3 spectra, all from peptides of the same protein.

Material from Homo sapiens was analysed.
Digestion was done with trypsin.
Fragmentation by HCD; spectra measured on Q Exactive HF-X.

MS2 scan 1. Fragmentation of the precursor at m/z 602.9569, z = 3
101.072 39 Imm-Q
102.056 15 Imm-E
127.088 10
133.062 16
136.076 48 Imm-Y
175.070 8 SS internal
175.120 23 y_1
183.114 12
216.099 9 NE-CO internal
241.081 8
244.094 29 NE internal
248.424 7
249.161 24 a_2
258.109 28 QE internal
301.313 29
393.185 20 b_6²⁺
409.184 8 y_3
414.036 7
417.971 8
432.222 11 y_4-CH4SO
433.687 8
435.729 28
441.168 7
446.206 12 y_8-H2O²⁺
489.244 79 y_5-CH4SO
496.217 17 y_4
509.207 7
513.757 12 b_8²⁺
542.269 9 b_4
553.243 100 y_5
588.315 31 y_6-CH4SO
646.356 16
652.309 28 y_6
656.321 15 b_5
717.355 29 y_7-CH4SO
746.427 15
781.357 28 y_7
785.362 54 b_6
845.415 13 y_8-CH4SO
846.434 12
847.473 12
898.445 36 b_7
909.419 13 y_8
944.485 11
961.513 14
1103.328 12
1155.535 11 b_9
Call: YLQHNEIQEVGSSM[Oxidation]R, probability 0.99

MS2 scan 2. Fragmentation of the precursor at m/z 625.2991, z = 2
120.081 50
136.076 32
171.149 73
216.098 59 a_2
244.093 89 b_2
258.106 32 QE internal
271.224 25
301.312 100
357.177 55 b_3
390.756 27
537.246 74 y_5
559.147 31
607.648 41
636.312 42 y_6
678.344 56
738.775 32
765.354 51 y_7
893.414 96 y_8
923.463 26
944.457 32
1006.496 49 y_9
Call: NEIQEVGSSMR, probability 0.99

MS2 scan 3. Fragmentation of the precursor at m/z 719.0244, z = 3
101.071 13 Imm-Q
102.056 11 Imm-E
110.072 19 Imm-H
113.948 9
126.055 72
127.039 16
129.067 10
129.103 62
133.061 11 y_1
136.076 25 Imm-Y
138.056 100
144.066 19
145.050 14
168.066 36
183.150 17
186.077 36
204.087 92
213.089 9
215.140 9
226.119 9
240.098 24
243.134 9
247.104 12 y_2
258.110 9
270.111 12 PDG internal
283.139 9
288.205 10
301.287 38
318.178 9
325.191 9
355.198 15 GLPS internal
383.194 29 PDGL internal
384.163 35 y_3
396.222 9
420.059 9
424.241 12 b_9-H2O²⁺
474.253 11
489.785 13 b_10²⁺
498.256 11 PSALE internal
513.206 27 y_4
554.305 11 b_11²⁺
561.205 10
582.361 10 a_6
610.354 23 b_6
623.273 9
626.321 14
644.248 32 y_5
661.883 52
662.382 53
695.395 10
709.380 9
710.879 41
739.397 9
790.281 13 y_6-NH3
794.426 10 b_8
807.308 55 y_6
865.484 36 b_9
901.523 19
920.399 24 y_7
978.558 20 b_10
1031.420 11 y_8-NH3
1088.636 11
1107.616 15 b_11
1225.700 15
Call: KVPDGLPSALEQLYMEHNN, probability 0.99

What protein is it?
Fibromodulin (FMOD, Q06828).

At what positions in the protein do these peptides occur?
YLQHNEIQEVGSSMR (206-220), NEIQEVGSSMR (210-220), KVPDGLPSALEQLYMEHNN (237-255).

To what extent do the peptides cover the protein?
They cover 9% of the protein, 34 of its 376 residues.